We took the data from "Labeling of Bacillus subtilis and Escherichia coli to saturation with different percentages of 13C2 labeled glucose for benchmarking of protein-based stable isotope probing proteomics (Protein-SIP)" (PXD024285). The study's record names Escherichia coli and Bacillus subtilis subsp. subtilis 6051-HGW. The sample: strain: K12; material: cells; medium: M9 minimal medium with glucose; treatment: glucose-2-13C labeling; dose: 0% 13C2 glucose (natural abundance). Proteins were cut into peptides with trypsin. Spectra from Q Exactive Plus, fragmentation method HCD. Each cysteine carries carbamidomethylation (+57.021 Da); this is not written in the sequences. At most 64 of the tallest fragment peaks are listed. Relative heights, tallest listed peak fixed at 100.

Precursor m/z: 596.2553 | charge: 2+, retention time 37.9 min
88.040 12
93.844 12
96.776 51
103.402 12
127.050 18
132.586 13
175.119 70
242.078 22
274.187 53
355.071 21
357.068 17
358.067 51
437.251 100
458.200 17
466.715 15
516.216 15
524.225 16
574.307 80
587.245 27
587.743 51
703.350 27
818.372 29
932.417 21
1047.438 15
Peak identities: y1 175.119; y2 274.187; y3 437.251; y4 574.307; y5 703.350; y6 818.372; y7 932.417; y7²⁺ 466.715; y8 1047.438; y8²⁺ 524.225; y7-NH3²⁺ 458.200; b2-H2O 127.050; b3-H2O 242.078; precursor-H2O²⁺ 587.245; precursor-NH3²⁺ 587.743; Imm-D 88.040
Ranking:
1) GSDNDEHYVR: near certain, 99%
Modified residues: none | Error: +0.7 ppm | Backbone bonds with an ion: 8 of 9 | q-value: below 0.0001 | Protein's organism: Escherichia coli